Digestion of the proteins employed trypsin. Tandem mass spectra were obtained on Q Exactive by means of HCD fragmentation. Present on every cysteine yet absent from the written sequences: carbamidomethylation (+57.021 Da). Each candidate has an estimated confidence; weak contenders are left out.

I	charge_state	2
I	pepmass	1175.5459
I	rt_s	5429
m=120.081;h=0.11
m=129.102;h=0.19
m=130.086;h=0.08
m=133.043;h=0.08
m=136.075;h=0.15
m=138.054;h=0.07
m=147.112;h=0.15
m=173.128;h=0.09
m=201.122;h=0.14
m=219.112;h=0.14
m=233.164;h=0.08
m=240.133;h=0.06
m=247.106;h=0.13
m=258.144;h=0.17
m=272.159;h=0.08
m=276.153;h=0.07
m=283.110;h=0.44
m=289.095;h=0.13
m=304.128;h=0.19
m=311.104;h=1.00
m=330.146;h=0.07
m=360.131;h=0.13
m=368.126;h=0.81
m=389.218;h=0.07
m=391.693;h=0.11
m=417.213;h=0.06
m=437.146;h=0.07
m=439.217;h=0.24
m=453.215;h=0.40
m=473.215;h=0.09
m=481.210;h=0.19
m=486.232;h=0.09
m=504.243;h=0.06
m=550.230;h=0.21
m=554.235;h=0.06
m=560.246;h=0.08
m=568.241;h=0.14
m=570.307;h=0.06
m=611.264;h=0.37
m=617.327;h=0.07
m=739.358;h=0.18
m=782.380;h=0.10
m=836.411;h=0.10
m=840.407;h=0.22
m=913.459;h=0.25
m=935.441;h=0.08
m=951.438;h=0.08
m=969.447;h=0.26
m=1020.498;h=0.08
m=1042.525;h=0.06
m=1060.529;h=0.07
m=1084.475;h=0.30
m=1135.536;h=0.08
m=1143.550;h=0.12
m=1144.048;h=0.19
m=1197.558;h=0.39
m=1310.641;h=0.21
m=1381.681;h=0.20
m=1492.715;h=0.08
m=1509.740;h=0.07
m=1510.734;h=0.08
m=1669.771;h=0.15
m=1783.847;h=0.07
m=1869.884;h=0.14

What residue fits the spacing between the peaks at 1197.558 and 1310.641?
Gap: 113.083 | Match: leucine or isoleucine (L/I) | Residue mass: 113.084

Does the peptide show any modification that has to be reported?
Yep: oxidation on M1.

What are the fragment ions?
y1 +K	147.112
y2 +E	276.153
y3 +Y	439.217
y5 +GD	611.264
y6 +K	739.358
y7 +T	840.407
y8 +E	969.447
y9 +D	1084.475
y10 +L	1197.558
y11 +I	1310.641
y12 +A	1381.681
y13 +Q	1509.740
y14 +C	1669.771
y16 +SL	1869.884
y16(2+)	935.441
y18(2+) +GI	1020.498
b2 +M[Oxidation]Y	311.104
b3 +G	368.126
b4 +I	481.210
b5 +S	568.241
y1-H2O	129.102
y1-NH3	130.086
y2-H2O	258.144
y8-H2O	951.438
y13-NH3	1492.715
b2-CH4SO	247.106
b3-CH4SO	304.128
b4-CH4SO	417.213
b5-CH4SO	504.243
b5-H2O	550.230
b6-CH4SO	617.327
a2	283.110
a4	453.215
parent-CH4SO(2+)	1143.550
int IS-CO	173.128
int IS	201.122
int CQ	289.095
int CQA	360.131
int LCQA	473.215
imm C(cam)	133.043
imm Y	136.075
parent-CH4SO(2+)+i	1144.048
y13+i	1510.734

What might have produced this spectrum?
M[Oxidation]YGISLCQAILDETKGDYEK
Confidence: 99%
Also possible: none found

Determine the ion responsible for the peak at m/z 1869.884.
m/z 1869.884, ion y16, the last 16 residues (SLCQAILDETKGDYEK), charge 1+.

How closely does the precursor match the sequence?
The calculated m/z comes out at 1175.5507, for an error of -4.1 ppm.

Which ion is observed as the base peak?
What appears at m/z 311.104 is b2, namely the first 2 residues (MY), charge 1+.